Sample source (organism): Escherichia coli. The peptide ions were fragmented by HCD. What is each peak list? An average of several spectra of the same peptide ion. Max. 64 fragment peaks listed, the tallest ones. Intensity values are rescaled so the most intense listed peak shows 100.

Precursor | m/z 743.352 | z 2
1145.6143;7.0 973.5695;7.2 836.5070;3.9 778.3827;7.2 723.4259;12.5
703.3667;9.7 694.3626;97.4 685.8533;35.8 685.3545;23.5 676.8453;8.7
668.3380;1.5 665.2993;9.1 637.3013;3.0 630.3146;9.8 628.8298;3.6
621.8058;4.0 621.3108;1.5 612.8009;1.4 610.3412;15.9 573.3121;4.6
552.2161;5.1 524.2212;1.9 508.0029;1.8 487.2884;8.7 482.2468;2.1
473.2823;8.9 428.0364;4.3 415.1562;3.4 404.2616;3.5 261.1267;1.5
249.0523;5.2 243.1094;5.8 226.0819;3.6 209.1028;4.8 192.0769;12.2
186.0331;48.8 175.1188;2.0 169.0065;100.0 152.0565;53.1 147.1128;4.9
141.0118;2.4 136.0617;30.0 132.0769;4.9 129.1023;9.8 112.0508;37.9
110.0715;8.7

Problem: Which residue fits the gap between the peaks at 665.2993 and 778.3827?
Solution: Measured gap 113.0834 versus residue mass 113.0841: a match to leucine or isoleucine (L/I).

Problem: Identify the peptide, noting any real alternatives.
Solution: NQGDHLLH(+79.97)STRK
ID confidence: 0.99

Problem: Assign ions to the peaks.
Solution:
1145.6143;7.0 [none] 973.5695;7.2 [none] 836.5070;3.9 [none] 778.3827;7.2 [b7] 723.4259;12.5 [none]
703.3667;9.7 [none] 694.3626;97.4 [precursor-H3PO4++] 685.8533;35.8 [none] 685.3545;23.5 [none] 676.8453;8.7 [none]
668.3380;1.5 [none] 665.2993;9.1 [b6] 637.3013;3.0 [a6] 630.3146;9.8 [none] 628.8298;3.6 [none]
621.8058;4.0 [none] 621.3108;1.5 [none] 612.8009;1.4 [none] 610.3412;15.9 [none] 573.3121;4.6 [none]
552.2161;5.1 [b5] 524.2212;1.9 [a5] 508.0029;1.8 [none] 487.2884;8.7 [none] 482.2468;2.1 [none]
473.2823;8.9 [y4-H2O] 428.0364;4.3 [none] 415.1562;3.4 [b4] 404.2616;3.5 [y3] 261.1267;1.5 [none]
249.0523;5.2 [none] 243.1094;5.8 [b2] 226.0819;3.6 [b2-NH3] 209.1028;4.8 [none] 192.0769;12.2 [none]
186.0331;48.8 [none] 175.1188;2.0 [none] 169.0065;100.0 [none] 152.0565;53.1 [none] 147.1128;4.9 [y1]
141.0118;2.4 [none] 136.0617;30.0 [none] 132.0769;4.9 [none] 129.1023;9.8 [y1-H2O] 112.0508;37.9 [none]
110.0715;8.7 [immonium H]

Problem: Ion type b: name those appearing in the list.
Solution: b2, b4, b5, b6 and b7.

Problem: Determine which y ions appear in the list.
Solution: y1 and y3.

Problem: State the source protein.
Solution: Chaperone protein DnaK (dnaK, P0A6Y8), residues 537 to 548.